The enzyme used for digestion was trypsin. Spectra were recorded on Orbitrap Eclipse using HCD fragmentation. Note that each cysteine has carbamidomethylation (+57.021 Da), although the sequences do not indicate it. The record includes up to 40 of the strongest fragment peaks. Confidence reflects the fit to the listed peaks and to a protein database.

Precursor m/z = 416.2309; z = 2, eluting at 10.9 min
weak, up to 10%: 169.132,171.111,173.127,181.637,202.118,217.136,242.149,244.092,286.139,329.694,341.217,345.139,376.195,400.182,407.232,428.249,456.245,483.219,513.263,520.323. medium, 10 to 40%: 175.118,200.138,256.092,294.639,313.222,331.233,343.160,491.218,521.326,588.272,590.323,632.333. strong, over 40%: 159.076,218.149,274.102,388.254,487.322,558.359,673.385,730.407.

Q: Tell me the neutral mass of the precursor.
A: The calculation (m/z − 1.00728) × 2 returns 830.447 Da.

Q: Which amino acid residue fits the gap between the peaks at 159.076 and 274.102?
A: The observed gap, 115.026, agrees with the residue mass of aspartate (D), 115.027.

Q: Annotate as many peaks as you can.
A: 218.149 y2 +AK, 331.233 y3 +I, 388.254 y4 +G, 487.322 y5 +V, 558.359 y6 +A, 673.385 y7 +D, 730.407 y8 +G, 159.076 b2 +TG, 274.102 b3 +D, 345.139 b4 +A, 200.138 y2-H2O, 313.222 y3-H2O, 256.092 b3-H2O, 483.219 b6-H2O, 171.111 internal AV, 242.149 internal GIA, 244.092 internal GDA, 286.139 internal DAV, 341.217 internal AVGI, 343.160 internal GDAV

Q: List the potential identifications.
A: TGDAVGIAK (confidence 99%)

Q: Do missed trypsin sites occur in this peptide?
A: No missed sites.

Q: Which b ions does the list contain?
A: b2, b3 and b4.